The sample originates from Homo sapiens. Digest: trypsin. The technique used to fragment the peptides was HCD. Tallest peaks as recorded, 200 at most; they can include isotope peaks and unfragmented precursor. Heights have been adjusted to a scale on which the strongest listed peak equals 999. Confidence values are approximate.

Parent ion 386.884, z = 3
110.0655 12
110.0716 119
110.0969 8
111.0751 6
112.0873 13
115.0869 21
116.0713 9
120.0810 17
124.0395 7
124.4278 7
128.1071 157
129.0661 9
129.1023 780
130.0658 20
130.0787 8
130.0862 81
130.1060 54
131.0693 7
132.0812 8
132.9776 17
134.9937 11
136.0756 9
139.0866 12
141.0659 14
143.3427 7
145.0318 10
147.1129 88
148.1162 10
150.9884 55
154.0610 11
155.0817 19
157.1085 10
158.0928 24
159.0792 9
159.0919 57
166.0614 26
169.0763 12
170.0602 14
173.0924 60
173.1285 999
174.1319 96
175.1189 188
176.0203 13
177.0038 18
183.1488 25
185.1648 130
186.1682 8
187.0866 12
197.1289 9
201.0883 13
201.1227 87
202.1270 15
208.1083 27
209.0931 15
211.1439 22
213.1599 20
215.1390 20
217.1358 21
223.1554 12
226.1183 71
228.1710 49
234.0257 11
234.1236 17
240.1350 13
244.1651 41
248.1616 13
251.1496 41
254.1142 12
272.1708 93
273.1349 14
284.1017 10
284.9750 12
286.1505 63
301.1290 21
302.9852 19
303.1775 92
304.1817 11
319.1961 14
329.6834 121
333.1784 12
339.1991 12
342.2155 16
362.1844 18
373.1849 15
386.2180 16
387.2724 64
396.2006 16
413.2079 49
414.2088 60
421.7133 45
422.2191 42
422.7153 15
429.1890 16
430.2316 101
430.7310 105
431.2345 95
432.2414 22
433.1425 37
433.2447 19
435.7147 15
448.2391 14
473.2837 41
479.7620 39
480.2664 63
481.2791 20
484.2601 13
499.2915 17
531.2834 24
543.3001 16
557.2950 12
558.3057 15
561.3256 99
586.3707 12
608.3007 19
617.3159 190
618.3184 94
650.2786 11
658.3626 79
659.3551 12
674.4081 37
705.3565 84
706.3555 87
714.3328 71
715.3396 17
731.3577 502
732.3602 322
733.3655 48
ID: SIVKNWQQR (confident, 99%)
Modifications: none
Formula: C51H83N17O14
Intensity explained: 52%
Backbone bonds with an ion: 6 of 8
Protein's organism: Homo sapiens
Observed mass: 1157.630 Da
Order not fixed by the main ion series: S1-I2, W6-Q7
Identified fragments: {"112.0873": "imm(R-NH3)", "157.1085": "y1-H2O", "158.0928": "y1-NH3", "159.0919": "imm(W)", "173.1285": "a2", "174.1319": "a2 iso1", "175.1189": "y1", "185.1648": "int(IV-CO)", "186.1682": "int(IV-CO) iso1", "201.1227": "b2", "202.1270": "b2 iso1", "213.1599": "int(IV)", "228.1710": "int(VK)", "273.1349": "int(NW-CO)", "286.1505": "y2-NH3", "301.1290": "int(NW)", "303.1775": "y2", "304.1817": "y2 iso1", "342.2155": "int(VKN)", "414.2088": "y3-NH3", "421.7133": "y6-NH3²⁺", "422.2191": "y6-NH3²⁺ iso1", "429.1890": "int(NWQ)", "430.2316": "y6²⁺", "430.7310": "y6²⁺ iso1", "431.2345": "y6²⁺ iso2", "479.7620": "y7²⁺", "617.3159": "y4", "618.3184": "y4 iso1", "714.3328": "y5-NH3", "715.3396": "y5-NH3 iso1", "731.3577": "y5", "732.3602": "y5 iso1", "733.3655": "y5 iso2"}